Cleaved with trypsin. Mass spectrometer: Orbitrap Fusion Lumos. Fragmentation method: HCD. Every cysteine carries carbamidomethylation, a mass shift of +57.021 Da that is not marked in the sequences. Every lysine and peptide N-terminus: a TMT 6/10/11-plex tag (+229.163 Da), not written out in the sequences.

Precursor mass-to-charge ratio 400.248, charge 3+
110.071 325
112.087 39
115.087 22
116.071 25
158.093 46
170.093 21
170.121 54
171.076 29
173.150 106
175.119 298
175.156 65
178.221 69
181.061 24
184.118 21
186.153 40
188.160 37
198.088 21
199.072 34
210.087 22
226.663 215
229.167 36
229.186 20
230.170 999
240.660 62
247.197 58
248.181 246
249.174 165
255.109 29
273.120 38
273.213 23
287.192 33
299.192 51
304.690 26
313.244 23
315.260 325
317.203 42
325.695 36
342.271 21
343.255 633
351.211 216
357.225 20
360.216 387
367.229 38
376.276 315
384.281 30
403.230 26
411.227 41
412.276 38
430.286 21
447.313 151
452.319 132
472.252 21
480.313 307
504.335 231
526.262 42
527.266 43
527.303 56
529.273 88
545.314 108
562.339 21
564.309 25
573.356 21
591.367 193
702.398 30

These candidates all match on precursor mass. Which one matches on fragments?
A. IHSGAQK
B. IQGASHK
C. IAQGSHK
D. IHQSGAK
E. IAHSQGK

Candidate D.

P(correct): 99%
Labelled peaks: {"immonium H": 110.07, "tag ion": 230.17, "b(2)++": 240.66, "int. QSG-H2O": 255.11, "int. QSG": 273.12, "b(3)++": 304.69, "a(1)+": 315.26, "b(1)+": 343.26, "y(5)-H2O++": 351.21, "y(5)++": 360.22, "y(1)+": 376.28, "b(6)-H2O++": 403.23, "y(2)-NH3+": 430.29, "y(2)+": 447.31, "a(2)+": 452.32, "b(2)+": 480.31, "y(3)+": 504.34, "y(4)-H2O+": 573.36, "y(4)+": 591.37, "y(5)-NH3+": 702.40}